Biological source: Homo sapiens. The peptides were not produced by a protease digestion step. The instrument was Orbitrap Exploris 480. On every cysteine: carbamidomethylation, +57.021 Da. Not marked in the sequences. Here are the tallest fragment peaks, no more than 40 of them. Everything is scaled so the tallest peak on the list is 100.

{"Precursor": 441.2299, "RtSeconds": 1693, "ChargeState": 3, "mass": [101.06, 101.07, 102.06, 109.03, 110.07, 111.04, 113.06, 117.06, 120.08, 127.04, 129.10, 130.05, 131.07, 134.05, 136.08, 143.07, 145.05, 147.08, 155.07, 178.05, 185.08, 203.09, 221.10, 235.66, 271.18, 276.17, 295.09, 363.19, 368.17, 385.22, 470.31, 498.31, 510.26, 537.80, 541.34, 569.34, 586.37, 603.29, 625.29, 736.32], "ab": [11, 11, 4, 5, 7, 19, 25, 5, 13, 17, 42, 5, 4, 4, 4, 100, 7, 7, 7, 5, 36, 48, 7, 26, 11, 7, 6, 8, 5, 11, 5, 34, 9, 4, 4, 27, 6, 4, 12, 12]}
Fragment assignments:
mz,ion
498.31,b4
569.34,b5
120.08,imm(F)
736.32,y6-NH3
625.29,y5
385.22,b3
101.07,imm(Q)
510.26,y4
363.19,y3
368.17,y6-H2O++
470.31,a4
134.05,y1
102.06,imm(E)
Peptide: VREIAQDFKTD - near certain
Intensity explained: 26% | Bond coverage: 7 of 10 | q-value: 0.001 | Measured neutral mass: 1320.668 Da | Order not fixed by the main ion series: V1-E3, K9-T10